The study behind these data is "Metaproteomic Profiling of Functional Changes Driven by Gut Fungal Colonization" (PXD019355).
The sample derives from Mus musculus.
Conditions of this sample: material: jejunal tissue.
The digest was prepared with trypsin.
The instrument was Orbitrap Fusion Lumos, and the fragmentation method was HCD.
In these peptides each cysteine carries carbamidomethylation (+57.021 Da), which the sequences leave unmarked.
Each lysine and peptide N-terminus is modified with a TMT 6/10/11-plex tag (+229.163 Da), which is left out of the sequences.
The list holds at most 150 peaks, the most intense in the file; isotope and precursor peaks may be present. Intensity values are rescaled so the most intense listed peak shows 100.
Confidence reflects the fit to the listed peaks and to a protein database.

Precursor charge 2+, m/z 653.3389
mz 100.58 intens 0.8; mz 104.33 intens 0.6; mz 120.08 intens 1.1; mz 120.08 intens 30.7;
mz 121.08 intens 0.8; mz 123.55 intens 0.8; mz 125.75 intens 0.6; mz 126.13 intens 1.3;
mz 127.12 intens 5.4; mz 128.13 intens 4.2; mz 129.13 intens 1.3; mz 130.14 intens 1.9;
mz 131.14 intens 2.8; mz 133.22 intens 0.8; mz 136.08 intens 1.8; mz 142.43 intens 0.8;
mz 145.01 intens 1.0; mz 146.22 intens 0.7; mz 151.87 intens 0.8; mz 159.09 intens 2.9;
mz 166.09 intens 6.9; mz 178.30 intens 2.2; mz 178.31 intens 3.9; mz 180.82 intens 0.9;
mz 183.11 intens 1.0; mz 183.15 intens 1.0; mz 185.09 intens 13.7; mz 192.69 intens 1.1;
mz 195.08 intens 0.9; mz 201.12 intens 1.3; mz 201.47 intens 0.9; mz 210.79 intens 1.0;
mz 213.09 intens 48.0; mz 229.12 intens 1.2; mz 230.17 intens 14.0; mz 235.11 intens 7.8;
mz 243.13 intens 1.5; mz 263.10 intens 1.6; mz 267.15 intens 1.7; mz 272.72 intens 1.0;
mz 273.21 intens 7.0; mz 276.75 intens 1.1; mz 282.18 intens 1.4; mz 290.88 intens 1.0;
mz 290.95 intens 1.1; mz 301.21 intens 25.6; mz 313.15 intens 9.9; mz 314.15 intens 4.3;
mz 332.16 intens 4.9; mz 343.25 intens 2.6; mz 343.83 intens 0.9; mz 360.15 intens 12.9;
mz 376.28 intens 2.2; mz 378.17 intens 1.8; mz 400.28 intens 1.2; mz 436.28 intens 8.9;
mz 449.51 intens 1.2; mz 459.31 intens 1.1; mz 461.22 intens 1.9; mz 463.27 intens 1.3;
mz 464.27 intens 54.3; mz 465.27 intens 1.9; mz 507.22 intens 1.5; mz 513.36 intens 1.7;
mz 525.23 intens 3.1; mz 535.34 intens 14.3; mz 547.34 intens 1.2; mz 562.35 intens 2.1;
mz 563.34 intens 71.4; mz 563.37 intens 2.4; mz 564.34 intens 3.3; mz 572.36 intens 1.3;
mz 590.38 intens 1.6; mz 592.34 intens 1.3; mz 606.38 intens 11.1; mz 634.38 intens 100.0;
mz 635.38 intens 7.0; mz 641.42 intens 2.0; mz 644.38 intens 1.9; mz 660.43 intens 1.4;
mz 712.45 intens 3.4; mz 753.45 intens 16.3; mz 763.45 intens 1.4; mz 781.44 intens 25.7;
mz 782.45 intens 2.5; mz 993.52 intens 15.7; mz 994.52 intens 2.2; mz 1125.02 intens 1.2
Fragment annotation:
  166.09 y(1)
  313.15 y(2)
  525.23 y(4)
  301.21 b(1)
  464.27 b(2)
  563.34 b(3)
  634.38 b(4)
  781.44 b(5)
  993.52 b(7)
  507.22 y(4)-H2O
  273.21 a(1)
  436.28 a(2)
  535.34 a(3)
  606.38 a(4)
  753.45 a(5)
  185.09 int PD-CO
  213.09 int PD
  235.11 int DF-CO
  263.10 int DF
  360.15 int FPD
  120.08 immonium F
  136.08 immonium Y
  230.17 intact tag
  126.13 reporter ion
  127.12 reporter ion
  128.13 reporter ion
  129.13 reporter ion
  130.14 reporter ion
  131.14 reporter ion
  121.08 immonium F iso1
  465.27 b(2) iso1
  564.34 b(3) iso1
  635.38 b(4) iso1
  782.45 b(5) iso1
  994.52 b(7) iso1
Ranked matches: {"AYVAFPDFF": 0.99}
PTMs: only the fixed ones | Calculated monoisotopic mass: 1304.6644 Da | Mass error: -0.9 ppm | Cleavages seen: 7 of 8 | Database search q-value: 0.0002 | Source protein: Sucrase-isomaltase, intestinal (Mgam, A0A571BF69) | Protein's organism: Mus musculus | Observed mass: 1304.663 Da | Termini: one end was not made by the enzyme